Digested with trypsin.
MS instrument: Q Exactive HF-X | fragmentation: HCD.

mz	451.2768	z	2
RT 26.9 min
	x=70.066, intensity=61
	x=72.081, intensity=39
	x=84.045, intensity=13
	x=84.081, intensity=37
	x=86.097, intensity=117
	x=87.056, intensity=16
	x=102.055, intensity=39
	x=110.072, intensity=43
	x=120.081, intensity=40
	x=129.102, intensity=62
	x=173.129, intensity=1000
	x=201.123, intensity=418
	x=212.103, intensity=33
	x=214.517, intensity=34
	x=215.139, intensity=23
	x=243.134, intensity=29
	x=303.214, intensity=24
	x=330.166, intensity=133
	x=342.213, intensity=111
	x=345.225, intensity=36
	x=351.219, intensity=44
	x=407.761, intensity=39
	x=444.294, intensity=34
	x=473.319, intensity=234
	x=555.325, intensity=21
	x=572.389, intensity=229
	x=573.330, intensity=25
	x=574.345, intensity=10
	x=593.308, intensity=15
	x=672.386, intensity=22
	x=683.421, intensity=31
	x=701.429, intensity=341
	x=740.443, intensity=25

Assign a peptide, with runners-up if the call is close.
SLEVGIRK
How sure: 99%
Close rivals: none

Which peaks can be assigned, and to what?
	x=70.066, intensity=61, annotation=none
	x=72.081, intensity=39, annotation=imm V
	x=84.045, intensity=13, annotation=imm E-H2O
	x=84.081, intensity=37, annotation=imm K-NH3
	x=86.097, intensity=117, annotation=imm L/I
	x=87.056, intensity=16, annotation=none
	x=102.055, intensity=39, annotation=imm E
	x=110.072, intensity=43, annotation=none
	x=120.081, intensity=40, annotation=none
	x=129.102, intensity=62, annotation=y1-H2O
	x=173.129, intensity=1000, annotation=a2
	x=201.123, intensity=418, annotation=b2
	x=212.103, intensity=33, annotation=none
	x=214.517, intensity=34, annotation=none
	x=215.139, intensity=23, annotation=int LE-CO
	x=243.134, intensity=29, annotation=int LE
	x=303.214, intensity=24, annotation=y2
	x=330.166, intensity=133, annotation=b3
	x=342.213, intensity=111, annotation=y6-H2O++
	x=345.225, intensity=36, annotation=none
	x=351.219, intensity=44, annotation=y6++
	x=407.761, intensity=39, annotation=y7++
	x=444.294, intensity=34, annotation=none
	x=473.319, intensity=234, annotation=y4
	x=555.325, intensity=21, annotation=none
	x=572.389, intensity=229, annotation=y5
	x=573.330, intensity=25, annotation=none
	x=574.345, intensity=10, annotation=none
	x=593.308, intensity=15, annotation=none
	x=672.386, intensity=22, annotation=none
	x=683.421, intensity=31, annotation=y6-H2O
	x=701.429, intensity=341, annotation=y6
	x=740.443, intensity=25, annotation=none